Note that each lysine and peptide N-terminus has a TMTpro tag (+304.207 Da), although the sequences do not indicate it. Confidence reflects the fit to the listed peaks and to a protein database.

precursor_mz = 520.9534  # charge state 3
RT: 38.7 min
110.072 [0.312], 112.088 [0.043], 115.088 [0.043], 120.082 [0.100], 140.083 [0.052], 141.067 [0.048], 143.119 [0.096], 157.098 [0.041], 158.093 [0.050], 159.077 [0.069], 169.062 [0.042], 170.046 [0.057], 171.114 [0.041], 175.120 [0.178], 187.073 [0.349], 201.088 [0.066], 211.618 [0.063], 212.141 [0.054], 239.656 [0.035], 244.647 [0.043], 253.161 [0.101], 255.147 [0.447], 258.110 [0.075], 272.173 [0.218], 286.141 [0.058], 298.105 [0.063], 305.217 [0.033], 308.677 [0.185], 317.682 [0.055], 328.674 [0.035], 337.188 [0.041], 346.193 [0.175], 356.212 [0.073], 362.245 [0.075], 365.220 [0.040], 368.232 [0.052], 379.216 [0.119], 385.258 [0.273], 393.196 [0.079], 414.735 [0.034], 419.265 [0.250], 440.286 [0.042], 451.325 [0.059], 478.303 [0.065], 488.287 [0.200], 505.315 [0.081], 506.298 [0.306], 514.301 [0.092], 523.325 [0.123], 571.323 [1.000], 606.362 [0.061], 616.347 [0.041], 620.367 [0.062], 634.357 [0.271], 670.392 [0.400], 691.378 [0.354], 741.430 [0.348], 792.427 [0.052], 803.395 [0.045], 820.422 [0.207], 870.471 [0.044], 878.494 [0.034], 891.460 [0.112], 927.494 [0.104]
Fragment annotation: 175.120 [y1], 272.173 [y2], 385.258 [y3], 514.301 [y4], 571.323 [y5], 670.392 [y6], 741.430 [y7], 870.471 [y8], 927.494 [y9], 506.298 [b3], 634.357 [b4], 691.378 [b5], 820.422 [b6], 891.460 [b7], 158.093 [y1-NH3], 255.147 [y2-NH3], 368.232 [y3-NH3], 488.287 [b3-H2O], 616.347 [b4-H2O], 803.395 [b6-NH3], 792.427 [a6], 143.119 [internal AV-CO], 157.098 [internal VG], 159.077 [internal GE-CO], 169.062 [internal GE-H2O], 171.114 [internal AV], 187.073 [internal GE], 201.088 [internal EA], 258.110 [internal GEA], 286.141 [internal VGE], 112.088 [immonium R-NH3], 305.217 [intact tag]
Best match: GGSQGEAVGELPR
Confidence in the match: very strong
Modified residues: only the fixed ones
Theoretical neutral mass: 1559.8228 Da
Intensity explained: 68%
Taxon: Mus musculus
Neutral mass: 1559.838 Da
Stretches of unproven order: G1-S3

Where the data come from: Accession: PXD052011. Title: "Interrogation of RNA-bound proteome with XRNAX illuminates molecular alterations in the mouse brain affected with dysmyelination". organism=Mus musculus. Sample conditions: material: whole brain. The digestion used trypsin. Instrument: Q Exactive HF-X (fragmentation by HCD).